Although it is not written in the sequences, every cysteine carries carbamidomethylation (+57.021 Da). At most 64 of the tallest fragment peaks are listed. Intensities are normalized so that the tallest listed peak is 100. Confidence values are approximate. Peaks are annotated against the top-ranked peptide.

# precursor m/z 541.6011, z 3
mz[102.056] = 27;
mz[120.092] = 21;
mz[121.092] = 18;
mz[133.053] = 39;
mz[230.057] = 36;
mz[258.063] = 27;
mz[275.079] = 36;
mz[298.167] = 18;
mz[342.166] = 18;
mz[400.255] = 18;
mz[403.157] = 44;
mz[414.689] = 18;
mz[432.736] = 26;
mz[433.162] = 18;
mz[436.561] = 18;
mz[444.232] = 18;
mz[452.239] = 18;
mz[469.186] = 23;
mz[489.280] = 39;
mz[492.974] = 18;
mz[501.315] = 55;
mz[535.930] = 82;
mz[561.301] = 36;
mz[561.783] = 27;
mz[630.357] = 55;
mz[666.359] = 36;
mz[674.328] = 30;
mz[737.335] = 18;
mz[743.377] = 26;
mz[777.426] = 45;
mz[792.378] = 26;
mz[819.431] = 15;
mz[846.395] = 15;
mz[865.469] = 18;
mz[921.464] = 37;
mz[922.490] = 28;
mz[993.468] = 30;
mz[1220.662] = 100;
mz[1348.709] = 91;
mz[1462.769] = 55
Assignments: 102.056 (E immonium); 258.063 (b(2)-NH3); 275.079 (b(2)); 400.255 (y(3)); 432.736 (y(7)^2); 452.239 (y(8)-H2O^2); 501.315 (y(4)); 535.930 (prec-NH3^3); 561.301 (y(10)^2); 630.357 (y(5)); 666.359 (y(12)-NH3^2); 777.426 (y(6)); 846.395 (b(8)); 921.464 (y(8)); 993.468 (b(9)); 1220.662 (y(11)); 1348.709 (y(12)); 1462.769 (y(13))
Proposed peptide: CNQVSLGSFETRPK (99%)
Mods: only the fixed ones; Monoisotopic mass: 1621.7882 Da; Error: -4.2 ppm; Bonds covered: 10 of 13; Residues whose order the peaks leave open: S5-L6, R12-K14

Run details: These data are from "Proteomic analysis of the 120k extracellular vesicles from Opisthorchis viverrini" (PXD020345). The sample was sourced from Opisthorchis viverrini. Experimental condition: material: 120k extracellular vesicles from adult worm excretory/secretory products; medium: RPMI 1640 with 1% glucose; extract: intravesicular cargo proteins (sonication release); fraction: gel slice 3. The protease here was trypsin. The data come from TripleTOF 6600.